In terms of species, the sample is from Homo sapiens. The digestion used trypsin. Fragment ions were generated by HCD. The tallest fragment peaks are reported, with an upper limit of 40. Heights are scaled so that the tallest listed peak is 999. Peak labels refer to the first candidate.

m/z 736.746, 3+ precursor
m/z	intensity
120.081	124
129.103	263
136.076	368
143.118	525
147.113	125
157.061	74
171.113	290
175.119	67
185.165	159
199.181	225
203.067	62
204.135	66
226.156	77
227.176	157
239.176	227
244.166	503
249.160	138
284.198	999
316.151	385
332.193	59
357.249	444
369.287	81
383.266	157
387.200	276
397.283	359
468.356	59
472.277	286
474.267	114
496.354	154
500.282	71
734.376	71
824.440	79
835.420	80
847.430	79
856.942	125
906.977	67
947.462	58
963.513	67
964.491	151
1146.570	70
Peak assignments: 147.113 (y1), 244.166 (y2), 357.249 (y3), 472.277 (y4), 734.376 (y6), 835.420 (y7), 856.942 (y14^2), 171.113 (b2), 284.198 (b3), 397.283 (b4), 496.354 (b5), 129.103 (y1-H2O), 226.156 (y2-H2O), 143.118 (a2), 369.287 (a4), 468.356 (a5), 199.181 (internal II-CO), 227.176 (internal II), 120.081 (immonium F), 136.076 (immonium Y)
Sequence: GIILVYDITKKETFDDLPK [firm, 99%]
Modified residues: none; Calculated mass: 2207.2089 Da; Explained intensity: 69%; Cleavages seen: 10 of 18; Source protein: Ras-related protein Rab-12 (RAB12, Q6IQ22); Taxon: Homo sapiens; Observed mass: 2207.216 Da